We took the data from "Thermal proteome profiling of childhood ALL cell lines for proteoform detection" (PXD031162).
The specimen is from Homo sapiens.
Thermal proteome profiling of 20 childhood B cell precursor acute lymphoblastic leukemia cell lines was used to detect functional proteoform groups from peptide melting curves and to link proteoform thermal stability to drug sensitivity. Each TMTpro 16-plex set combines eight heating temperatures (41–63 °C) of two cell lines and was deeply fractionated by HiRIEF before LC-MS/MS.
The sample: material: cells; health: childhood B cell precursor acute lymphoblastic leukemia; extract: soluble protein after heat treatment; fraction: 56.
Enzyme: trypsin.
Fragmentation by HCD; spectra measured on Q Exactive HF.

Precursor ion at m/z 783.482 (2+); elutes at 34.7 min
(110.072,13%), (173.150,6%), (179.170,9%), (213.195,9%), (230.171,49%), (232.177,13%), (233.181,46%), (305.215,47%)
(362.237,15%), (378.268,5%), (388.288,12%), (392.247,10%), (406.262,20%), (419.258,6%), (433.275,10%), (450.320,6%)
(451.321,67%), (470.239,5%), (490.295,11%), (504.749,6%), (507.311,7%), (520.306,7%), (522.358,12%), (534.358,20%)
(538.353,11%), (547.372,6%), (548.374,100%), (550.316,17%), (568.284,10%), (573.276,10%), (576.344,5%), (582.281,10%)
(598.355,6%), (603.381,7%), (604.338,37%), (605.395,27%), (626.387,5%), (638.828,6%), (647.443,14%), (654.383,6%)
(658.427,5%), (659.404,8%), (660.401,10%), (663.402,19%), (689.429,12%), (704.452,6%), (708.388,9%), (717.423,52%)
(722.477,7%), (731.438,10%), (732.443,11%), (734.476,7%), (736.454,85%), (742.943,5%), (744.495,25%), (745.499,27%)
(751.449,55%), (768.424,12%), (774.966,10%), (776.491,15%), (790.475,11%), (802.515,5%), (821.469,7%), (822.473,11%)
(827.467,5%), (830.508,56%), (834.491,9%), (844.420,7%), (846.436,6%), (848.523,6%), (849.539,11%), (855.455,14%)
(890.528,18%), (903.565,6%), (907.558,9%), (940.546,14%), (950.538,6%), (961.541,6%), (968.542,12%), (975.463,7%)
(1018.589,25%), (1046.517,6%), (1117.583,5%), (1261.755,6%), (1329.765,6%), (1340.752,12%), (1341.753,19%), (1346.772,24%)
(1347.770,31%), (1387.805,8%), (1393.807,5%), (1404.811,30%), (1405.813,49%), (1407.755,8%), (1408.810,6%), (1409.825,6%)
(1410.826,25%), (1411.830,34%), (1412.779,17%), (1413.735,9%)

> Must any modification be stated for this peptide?
Yes, it bears a TMTpro tag on the N-terminus and a TMTpro tag on K9.

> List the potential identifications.
[TMTpro]-TGSLLNQPK[TMTpro] (confidence 99%)

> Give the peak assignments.
548.37 -> y2, 451.32 -> y1, 305.22 -> cleaved tag, 1018.59 -> b7, 406.26 -> b1, 663.40 -> b4, 890.53 -> b6, 550.32 -> b3, 776.49 -> b5, 790.48 -> y4, 774.97 -> p-17^2, 659.40 -> y3-17, 903.57 -> y5, 658.43 -> y3-18, 378.27 -> a1

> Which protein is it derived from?
Claspin (CLSPN, Q9HAW4), residues 1252 to 1260.

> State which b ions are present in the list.
b1, b3, b4, b5, b6 and b7.

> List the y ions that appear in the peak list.
y1, y2, y4 and y5.

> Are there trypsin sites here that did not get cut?
None were missed.